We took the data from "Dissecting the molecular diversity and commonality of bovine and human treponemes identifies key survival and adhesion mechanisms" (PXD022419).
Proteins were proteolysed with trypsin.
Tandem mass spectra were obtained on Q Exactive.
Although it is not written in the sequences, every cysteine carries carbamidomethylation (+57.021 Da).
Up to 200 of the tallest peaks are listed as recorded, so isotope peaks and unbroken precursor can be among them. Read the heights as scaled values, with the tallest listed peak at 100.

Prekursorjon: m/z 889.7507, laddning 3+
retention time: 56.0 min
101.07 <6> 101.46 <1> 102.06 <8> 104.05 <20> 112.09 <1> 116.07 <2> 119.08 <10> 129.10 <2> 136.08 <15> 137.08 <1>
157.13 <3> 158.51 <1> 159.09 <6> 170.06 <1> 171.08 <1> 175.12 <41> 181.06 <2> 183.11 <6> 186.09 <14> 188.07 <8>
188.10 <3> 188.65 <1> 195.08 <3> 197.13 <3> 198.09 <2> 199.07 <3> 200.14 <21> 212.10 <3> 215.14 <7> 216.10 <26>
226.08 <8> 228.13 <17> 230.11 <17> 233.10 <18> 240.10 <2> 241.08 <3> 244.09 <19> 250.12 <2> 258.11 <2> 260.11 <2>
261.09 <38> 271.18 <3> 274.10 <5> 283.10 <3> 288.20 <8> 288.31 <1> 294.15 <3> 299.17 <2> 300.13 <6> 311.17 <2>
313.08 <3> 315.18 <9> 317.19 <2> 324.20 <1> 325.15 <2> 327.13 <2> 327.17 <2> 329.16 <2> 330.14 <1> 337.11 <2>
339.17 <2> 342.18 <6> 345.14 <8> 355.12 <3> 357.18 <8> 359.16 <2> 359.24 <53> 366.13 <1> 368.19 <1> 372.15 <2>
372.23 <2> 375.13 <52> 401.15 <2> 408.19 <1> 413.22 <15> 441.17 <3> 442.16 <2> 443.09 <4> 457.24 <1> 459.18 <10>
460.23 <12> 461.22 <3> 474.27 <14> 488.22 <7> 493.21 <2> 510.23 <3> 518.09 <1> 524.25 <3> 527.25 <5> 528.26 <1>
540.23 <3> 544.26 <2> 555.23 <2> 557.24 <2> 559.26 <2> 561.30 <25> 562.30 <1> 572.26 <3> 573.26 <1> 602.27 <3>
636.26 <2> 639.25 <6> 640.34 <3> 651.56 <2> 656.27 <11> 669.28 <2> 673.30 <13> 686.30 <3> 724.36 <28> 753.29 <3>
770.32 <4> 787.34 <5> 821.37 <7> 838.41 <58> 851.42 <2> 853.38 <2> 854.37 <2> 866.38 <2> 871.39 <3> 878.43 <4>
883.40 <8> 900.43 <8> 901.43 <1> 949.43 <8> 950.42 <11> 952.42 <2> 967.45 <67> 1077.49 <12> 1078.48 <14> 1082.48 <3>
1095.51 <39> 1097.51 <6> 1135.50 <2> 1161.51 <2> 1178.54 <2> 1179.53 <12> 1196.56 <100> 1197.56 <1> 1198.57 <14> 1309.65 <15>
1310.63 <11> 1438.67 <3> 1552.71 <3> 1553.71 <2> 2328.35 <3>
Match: MENINANINTNEITQENYSDALR
Confidence: 99%
Chemical formula: C109H175N33O43S | Theoretical neutral mass: 2666.2242 Da | Intensity explained: 81% | Bonds covered: 20 of 22 | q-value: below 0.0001 | From protein: CheR methyltransferase, SAM binding domain protein (cheR, A0A0B7GXL6) | Protein positions: 1-23 | Residues the ladder does not order: M1-E2, N9-T10
Peak labels: 175.12 y1 | 288.20 y2 | 359.24 y3 | 474.27 y4 | 561.30 y5 | 724.36 y6 | 838.41 y7 | 967.45 y8 | 1095.51 y9 | 1196.56 y10 | 1309.65 y11 | 1438.67 y12 | 1552.71 y13 | 261.09 b2 | 375.13 b3 | 488.22 b4 | 602.27 b5 | 673.30 b6 | 787.34 b7 | 900.43 b8 | 271.18 y2-17 | 457.24 y4-17 | 821.37 y7-17 | 949.43 y8-18 | 950.42 y8-17 | 1077.49 y9-18 | 1078.48 y9-17 | 1178.54 y10-18 | 1179.53 y10-17 | 656.27 b6-17 | 770.32 b7-17 | 883.40 b8-17 | 1097.51 b10-18 | 233.10 a2 | 186.09 int. NA | 188.10 int. NT-28 | 197.13 int. IT-18 | 198.09 int. NT-18 | 200.14 int. NI-28 | 212.10 int. TQ-18 | 215.14 int. IT | 216.10 int. NT | 226.08 int. EN-18 | 228.13 int. NI | 230.11 int. TQ | 240.10 int. QE-18 | 244.09 int. EN | 258.11 int. QE | 274.10 int. SDA | 299.17 int. INA | 300.13 int. NAN | 327.13 int. TNE-18 | 330.14 int. NTN | 339.17 int. ENI-18 | 342.18 int. NIN | 345.14 int. TNE | 357.18 int. ENI | 359.16 int. TQE | 366.13 int. YSD | 372.15 int. QEN | 413.22 int. NINA | 459.18 int. NTNE | 101.07 Q immonium | 102.06 E immonium | 104.05 M immonium | 112.09 R-17 immonium | 136.08 Y immonium | 137.08 Y immonium 13C | 562.30 y5 13C | 901.43 b8 13C | 1197.56 y10 13C | 1553.71 y13 13C